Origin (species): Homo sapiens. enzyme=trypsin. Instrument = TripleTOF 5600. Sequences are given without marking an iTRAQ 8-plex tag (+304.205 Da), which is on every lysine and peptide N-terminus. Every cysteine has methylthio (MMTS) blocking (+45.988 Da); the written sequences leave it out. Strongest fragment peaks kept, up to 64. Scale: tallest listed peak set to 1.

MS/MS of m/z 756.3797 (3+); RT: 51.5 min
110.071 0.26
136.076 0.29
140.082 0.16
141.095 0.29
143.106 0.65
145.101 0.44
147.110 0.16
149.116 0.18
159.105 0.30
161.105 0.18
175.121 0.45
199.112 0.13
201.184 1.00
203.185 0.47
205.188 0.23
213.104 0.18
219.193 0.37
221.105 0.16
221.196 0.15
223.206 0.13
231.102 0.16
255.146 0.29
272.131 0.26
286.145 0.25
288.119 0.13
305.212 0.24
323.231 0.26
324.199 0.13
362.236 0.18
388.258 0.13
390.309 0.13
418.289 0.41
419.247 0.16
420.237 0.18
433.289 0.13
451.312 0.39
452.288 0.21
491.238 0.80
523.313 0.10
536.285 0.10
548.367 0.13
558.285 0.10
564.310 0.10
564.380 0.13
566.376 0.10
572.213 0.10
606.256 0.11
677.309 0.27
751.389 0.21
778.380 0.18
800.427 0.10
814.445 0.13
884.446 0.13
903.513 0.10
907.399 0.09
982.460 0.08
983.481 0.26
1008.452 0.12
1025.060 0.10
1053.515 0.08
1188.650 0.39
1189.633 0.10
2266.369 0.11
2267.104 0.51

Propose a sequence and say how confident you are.
LQRELEDATETADAMNR (0.99)

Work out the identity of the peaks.
491.238 y4, 175.121 y1, 418.289 b1, 1188.650 b7, 677.309 y6, 272.131 y2-NH3, 305.212 whole tag, 288.119 internal DAT, 390.309 a1, 1008.452 y9, 606.256 y5, 907.399 y8

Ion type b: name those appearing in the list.
b1 and b7.

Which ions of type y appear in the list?
y1, y4, y5, y6, y8 and y9.

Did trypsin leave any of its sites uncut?
Missed after R3; count 1.